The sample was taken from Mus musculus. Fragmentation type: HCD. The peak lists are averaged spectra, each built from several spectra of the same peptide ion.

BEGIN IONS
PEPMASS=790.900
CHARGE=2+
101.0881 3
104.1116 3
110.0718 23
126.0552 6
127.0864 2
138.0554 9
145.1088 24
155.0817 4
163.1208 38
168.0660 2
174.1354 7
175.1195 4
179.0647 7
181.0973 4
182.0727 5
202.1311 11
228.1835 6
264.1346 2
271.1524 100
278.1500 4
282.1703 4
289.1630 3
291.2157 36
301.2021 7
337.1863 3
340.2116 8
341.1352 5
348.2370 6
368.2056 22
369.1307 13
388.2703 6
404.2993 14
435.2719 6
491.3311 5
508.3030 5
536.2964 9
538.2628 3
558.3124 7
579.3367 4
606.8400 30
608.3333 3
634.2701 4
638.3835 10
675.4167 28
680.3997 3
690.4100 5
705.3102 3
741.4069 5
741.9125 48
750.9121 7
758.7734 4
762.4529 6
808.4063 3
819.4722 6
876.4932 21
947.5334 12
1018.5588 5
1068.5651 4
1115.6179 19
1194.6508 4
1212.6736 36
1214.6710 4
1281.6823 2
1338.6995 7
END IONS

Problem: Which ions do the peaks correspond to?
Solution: 291.2157 y_1, 404.2993 y_2, 491.3311 y_3, 675.4167 y_5, 762.4529 y_6, 819.4722 y_7, 876.4932 y_8, 947.5334 y_9, 1018.5588 y_10, 1115.6179 y_11, 558.3124 y_11(2+), 1212.6736 y_12, 606.8400 y_12(2+), 202.1311 b_1, 369.1307 b_2, 634.2701 b_5, 705.3102 b_6, 1194.6508 y_12-H2O, 1281.6823 y_13-H3PO4, 271.1524 b_2-H3PO4, 368.2056 b_3-H3PO4, 536.2964 b_5-H3PO4, 808.4063 b_9-H3PO4, 174.1354 a_1, 341.1352 a_2, 741.9125 prec-H3PO4(2+), 337.1863 int. PPAA, 145.1088 whole tag

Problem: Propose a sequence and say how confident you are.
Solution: {"(+144.10)-GS(+79.97)PPAAGGSPSSLK(+144.10)": 0.99}

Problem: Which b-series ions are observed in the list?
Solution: b1, b2, b5 and b6.